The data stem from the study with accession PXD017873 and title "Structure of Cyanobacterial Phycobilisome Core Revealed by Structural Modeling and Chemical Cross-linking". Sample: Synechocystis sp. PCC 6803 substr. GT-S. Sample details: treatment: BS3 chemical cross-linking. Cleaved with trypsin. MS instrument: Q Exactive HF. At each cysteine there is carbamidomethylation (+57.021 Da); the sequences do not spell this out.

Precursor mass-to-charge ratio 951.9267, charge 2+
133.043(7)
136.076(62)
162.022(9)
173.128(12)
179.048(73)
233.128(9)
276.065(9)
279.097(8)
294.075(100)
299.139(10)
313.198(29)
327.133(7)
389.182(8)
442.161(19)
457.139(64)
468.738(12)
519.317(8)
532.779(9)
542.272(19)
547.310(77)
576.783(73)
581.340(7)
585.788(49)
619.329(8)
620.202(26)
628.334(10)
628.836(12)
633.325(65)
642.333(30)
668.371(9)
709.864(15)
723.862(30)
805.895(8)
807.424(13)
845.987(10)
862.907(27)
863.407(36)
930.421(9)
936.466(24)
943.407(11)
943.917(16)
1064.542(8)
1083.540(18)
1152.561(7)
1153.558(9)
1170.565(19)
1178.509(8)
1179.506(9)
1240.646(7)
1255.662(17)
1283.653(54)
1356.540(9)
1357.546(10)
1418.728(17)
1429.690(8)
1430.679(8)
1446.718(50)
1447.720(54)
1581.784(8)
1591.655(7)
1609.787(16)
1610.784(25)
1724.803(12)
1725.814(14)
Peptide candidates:
1. [Carbamyl]-LRPHPYEFSLYYDC - more likely than not
Ion assignments: 179.048 y1+; 294.075 y2+; 457.139 y3+; 620.202 y4+; 1356.540 y10+; 313.198 b2+; 547.310 b4+; 807.424 b6+; 936.466 b7+; 468.738 b7++; 1083.540 b8+; 542.272 b8++; 1170.565 b9+; 585.788 b9++; 1283.653 b10+; 642.333 b10++; 1446.718 b11+; 723.862 b11++; 1609.787 b12+; 1724.803 b13+; 862.907 b13++; 276.065 y2-H2O+; 1152.561 b9-H2O+; 576.783 b9-H2O++; 633.325 b10-H2O++; 1429.690 b11-NH3+; 519.317 a4+; 1255.662 a10+; 1418.728 a11+; 1581.784 a12+; 943.407 precursor-NH3++; 279.097 internal-YD; 299.139 internal-YY-CO; 327.133 internal-YY; 442.161 internal-YYD; 133.043 immonium C(cam); 136.076 immonium Y; 863.407 b13++ iso1; 943.917 precursor-NH3++ iso1; 1153.558 b9-H2O+ iso1; 1357.546 y10+ iso1; 1447.720 b11+ iso1; 1610.784 b12+ iso1; 1725.814 b13+ iso1